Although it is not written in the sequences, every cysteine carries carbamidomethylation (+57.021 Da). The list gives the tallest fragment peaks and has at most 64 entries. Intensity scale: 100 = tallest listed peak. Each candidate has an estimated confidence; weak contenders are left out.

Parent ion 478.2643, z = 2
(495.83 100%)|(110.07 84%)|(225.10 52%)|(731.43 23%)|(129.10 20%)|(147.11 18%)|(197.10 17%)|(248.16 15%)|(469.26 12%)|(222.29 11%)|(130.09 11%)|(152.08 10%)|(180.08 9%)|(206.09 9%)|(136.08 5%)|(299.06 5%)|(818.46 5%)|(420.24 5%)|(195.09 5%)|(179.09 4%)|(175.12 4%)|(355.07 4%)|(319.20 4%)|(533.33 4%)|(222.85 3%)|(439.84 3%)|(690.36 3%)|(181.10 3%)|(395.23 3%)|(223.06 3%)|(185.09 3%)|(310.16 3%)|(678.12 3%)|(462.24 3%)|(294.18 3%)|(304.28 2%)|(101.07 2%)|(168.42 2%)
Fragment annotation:
imm. H 110.07
y1-18 129.10
y1-17 130.09
y1 147.11
internal-SP 185.09
a2 197.10
b2 225.10
y2 248.16
b6-18(2+) 310.16
y3 319.20
y4 420.24
parent-18(2+) 469.26
y5 533.33
b7-18 690.36
y7 731.43
y8 818.46
Candidates, best first:
- HSPTLTATK (prob. 99%)
Modifications: none | Error: +0.6 ppm | Intensity explained: 59% | Protein match: Peroxisomal acyl-coenzyme A oxidase 2 (ACOX2, Q99424) | Protein positions: 181-189 | Precursor neutral mass: 954.514 Da | Residues the ladder does not order: P3-T4

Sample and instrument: Species sampled: Homo sapiens. Conditions of this sample: material: liver tissue; method: LC-MS/MS, Q Exactive HF. The technique used to fragment the peptides was HCD.